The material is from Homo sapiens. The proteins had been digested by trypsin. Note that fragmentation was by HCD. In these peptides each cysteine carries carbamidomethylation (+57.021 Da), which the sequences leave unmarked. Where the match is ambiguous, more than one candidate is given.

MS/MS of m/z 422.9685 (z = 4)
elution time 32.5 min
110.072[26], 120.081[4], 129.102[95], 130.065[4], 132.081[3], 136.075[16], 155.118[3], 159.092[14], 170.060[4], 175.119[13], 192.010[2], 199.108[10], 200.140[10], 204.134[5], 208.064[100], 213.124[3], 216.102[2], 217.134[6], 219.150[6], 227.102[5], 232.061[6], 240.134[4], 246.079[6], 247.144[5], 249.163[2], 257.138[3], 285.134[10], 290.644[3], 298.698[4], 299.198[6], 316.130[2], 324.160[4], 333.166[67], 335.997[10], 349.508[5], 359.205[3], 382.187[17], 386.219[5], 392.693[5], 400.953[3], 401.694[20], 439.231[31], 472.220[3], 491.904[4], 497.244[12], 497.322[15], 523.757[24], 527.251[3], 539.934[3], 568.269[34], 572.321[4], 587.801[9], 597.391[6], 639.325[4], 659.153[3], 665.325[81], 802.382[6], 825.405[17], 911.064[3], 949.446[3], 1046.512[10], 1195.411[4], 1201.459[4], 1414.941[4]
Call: AKWEKPFHPEYTR (confident, 99%)
Molecular formula: C80H113N21O20
Mass error: -1.3 ppm
Cleavages seen: 11 of 12
Source protein: Serpin A9 (SERPINA9, Q86WD7)
Protein's organism: Homo sapiens
Residues the ladder does not order: Y11-T12
Peaks accounted for: 175.119 (y1), 439.231 (y3), 568.269 (y4), 665.325 (y5), 333.166 (y5(2+)), 802.382 (y6), 401.694 (y6(2+)), 949.446 (y7), 1046.512 (y8), 523.757 (y8(2+)), 349.508 (y8(3+)), 587.801 (y9(2+)), 497.244 (y11(3+)), 539.934 (y12(3+)), 200.140 (b2), 386.219 (b3), 324.160 (y5-H2O(2+)), 392.693 (y6-H2O(2+)), 199.108 (internal PE-CO), 227.102 (internal PE), 257.138 (internal FH-CO), 285.134 (internal FH), 316.130 (internal WE), 382.187 (internal PFH), 572.321 (internal KWEK), 110.072 (imm H), 120.081 (imm F), 136.075 (imm Y), 159.092 (imm W)